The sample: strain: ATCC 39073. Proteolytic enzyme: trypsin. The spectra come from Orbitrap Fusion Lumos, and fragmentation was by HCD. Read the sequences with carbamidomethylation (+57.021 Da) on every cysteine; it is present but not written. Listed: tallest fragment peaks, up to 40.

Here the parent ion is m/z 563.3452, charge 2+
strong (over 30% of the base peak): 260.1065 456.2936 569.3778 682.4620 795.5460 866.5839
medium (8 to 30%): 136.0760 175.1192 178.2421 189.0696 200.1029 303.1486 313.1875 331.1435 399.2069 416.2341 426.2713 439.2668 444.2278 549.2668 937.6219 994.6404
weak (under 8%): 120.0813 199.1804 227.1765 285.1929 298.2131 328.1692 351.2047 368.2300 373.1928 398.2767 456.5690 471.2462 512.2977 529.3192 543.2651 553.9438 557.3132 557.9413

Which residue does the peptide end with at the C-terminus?
R, arginine.

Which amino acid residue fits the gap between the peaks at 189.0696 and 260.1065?
They sit 71.0369 apart, and that matches alanine (A) (residue mass 71.0371).

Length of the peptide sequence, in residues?
Residue count: 11.

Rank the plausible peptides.
MGAALLLPALR 0.99

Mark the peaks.
175.12 [y1+] | 189.07 [b2+] | 199.18 [internal LL-CO] | 200.10 [internal GAA] | 227.18 [internal LL] | 260.11 [b3+] | 285.19 [y5++] | 298.21 [internal ALL] | 303.15 [a4+] | 313.19 [internal GAAL] | 331.14 [b4+] | 398.28 [y7++] | 416.23 [a5+] | 439.27 [y4-NH3+] | 444.23 [b5+] | 456.29 [y4+] | 529.32 [a6+] | 557.31 [b6+] | 569.38 [y5+] | 682.46 [y6+] | 795.55 [y7+] | 866.58 [y8+] | 937.62 [y9+] | 994.64 [y10+]

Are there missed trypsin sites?
Zero missed sites.

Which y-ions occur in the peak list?
y1, y4, y5, y6, y7, y8, y9 and y10.